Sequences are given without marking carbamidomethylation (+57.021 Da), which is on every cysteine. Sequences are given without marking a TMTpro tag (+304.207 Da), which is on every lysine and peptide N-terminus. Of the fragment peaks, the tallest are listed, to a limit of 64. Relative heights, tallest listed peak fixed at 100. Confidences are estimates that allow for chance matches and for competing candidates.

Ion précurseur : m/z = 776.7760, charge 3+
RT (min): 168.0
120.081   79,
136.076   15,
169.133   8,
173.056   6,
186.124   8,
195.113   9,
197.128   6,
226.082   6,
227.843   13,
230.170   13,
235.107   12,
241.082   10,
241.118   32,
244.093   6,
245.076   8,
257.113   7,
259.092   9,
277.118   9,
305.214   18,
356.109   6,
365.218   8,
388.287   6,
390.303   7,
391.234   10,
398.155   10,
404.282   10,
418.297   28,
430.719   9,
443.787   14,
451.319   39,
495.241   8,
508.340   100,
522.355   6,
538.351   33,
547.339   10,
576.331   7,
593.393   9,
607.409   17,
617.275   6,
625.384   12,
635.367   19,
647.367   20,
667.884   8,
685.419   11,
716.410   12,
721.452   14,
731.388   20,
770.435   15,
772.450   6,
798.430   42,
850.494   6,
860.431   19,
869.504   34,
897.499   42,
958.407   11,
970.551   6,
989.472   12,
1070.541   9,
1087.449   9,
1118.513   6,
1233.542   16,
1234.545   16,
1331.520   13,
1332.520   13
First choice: VSSGYVPPPVATPFSSK
Reliability: almost certain
Other contenders: none
Calculated monoisotopic mass: 2327.3022 Da; Error: +1.7 ppm; Explained intensity: 41%; Backbone bonds with an ion: 11 of 16; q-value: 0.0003; Protein: Zyxin (ZYX, Q15942); Organism: Homo sapiens; Stretches of unproven order: S2-G4, P8-A11
Fragment ions: 451.319 = y1, 538.351 = y2, 625.384 = y3, 772.450 = y4, 869.504 = y5, 970.551 = y6, 667.884 = y10(2+), 716.410 = y11(2+), 404.282 = b1, 635.367 = b4, 798.430 = b5, 897.499 = b6, 770.435 = a5, 365.218 = internal PPVA, 391.234 = internal VPPP, 120.081 = imm(F), 136.076 = imm(Y), 305.214 = whole tag

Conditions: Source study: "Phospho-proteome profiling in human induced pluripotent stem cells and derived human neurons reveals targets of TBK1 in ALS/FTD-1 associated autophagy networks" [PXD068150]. Origin (species): Homo sapiens. Sample details: method: TMTpro 18-plex, Orbitrap HCD MS2. The protease here was trypsin. Fragmentation was done with HCD.